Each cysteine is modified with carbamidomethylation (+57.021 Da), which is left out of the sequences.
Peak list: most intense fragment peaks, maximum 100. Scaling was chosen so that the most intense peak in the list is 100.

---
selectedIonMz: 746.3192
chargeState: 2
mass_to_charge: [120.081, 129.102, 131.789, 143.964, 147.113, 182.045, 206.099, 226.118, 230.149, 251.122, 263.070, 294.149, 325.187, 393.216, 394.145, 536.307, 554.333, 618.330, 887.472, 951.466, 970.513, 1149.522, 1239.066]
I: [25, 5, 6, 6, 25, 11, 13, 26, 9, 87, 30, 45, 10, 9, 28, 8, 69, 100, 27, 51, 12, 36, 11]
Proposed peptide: MFDM(ox)GFEPQVM(ox)K (confident)
Modified residues: oxidation on M4 and oxidation on M11; Calculated monoisotopic mass: 1490.6244 Da; Precursor mass error: -0.4 ppm; Share of listed intensity explained: 86%; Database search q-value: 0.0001
Fragment matches: 120.081 (F immonium), 129.102 (y1-H2O+), 147.113 (y1+), 226.118 (int. PQ), 230.149 (y2-CH4SO+), 251.122 (a2+), 263.070 (int. DM(ox)), 294.149 (y2+), 325.187 (int. PQV), 393.216 (y3+), 394.145 (b3+), 554.333 (y5-CH4SO+), 618.330 (y5+), 951.466 (y8+), 1149.522 (y10-CH4SO+)

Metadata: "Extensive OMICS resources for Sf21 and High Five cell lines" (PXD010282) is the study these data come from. Species in the dataset: Spodoptera frugiperda and Trichoplusia ni. Peptides were generated by digestion with trypsin. Processing: isotope clusters collapsed and converted to charge 1; other peaks left as measured.